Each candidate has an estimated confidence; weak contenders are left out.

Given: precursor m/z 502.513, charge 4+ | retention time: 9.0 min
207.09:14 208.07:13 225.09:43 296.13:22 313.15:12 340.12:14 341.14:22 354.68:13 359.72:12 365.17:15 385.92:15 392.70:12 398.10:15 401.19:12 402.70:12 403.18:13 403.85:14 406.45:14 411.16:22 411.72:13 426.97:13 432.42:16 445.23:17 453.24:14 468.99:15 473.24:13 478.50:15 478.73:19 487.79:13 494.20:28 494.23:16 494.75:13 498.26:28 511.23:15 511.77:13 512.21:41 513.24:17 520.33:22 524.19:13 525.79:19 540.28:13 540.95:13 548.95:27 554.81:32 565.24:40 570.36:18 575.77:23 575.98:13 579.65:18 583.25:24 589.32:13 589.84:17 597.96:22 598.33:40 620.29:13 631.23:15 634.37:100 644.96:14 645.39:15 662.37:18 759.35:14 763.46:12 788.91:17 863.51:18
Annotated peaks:
y4: 520.33
y5 +N: 634.37
y7 +TK: 863.51
y10^2 +GST: 554.81
y11^2 +S: 598.33
y12^2 +K: 662.37
b2 +SH: 225.09
b3 +A: 296.13
b4 +D: 411.16
b5 +T: 512.21
b6 +A: 583.25
b10^2: 478.73
y11-H2O^2: 589.32
b2-H2O: 207.09
b5-H2O: 494.20
b6-H2O: 565.24
b11-H2O^2: 513.24
parent-NH3^4: 498.26
What it could be: {"SHADTATKSGSTTKNRFVV": 0.99}
Mods: none
Chemical formula: C84H139N27O30
Matched intensity: 44%
From protein: Eukaryotic translation initiation factor 4E (Eif4e, P63073)
Protein positions: 199-217
Protein's organism: Mus musculus
Stretches of unproven order: S1-H2, S11-T12, T13-K14, R16-V19

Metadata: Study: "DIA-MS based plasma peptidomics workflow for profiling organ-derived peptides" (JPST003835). Sample: Mus musculus. Recorded for this sample: material: kidney; extract: endogenous peptide extract. These peptides were analyzed without prior protease digestion. Instrument for these spectra: timsTOF HT.